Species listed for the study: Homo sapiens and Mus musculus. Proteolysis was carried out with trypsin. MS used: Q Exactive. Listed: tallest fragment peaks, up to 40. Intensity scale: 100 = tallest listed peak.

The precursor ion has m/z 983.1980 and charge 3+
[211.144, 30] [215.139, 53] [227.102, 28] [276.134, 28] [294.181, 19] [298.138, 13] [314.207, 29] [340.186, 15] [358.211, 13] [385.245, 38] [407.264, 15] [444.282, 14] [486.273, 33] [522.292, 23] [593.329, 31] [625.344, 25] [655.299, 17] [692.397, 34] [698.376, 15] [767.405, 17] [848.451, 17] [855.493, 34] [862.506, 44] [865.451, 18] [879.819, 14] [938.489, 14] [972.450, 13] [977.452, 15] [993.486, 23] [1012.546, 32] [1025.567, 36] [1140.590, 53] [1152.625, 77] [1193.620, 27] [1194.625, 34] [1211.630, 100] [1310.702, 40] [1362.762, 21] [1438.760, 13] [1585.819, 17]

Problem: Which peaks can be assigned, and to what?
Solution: 294.181 is y2; 407.264 is y3; 522.292 is y4; 593.329 is y5; 692.397 is y6; 862.506 is y8; 1025.567 is y9; 1140.590 is y10; 1211.630 is y11; 1310.702 is y12; 1438.760 is y13; 1585.819 is y14; 215.139 is b2; 314.207 is b3; 385.245 is b4; 855.493 is b8; 1152.625 is b11; 625.344 is b12^2+; 1362.762 is b13; 1193.620 is y11-H2O; 211.144 is int(PI); 227.102 is int(PE); 276.134 is int(FQ); 298.138 is int(PEA); 358.211 is int(PIF); 486.273 is int(PIFQ); 1194.625 is y11-H2O isotope

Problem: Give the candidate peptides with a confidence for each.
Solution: TIVAINKDPEAPIFQVADYGIVADLFK [firm, 99%]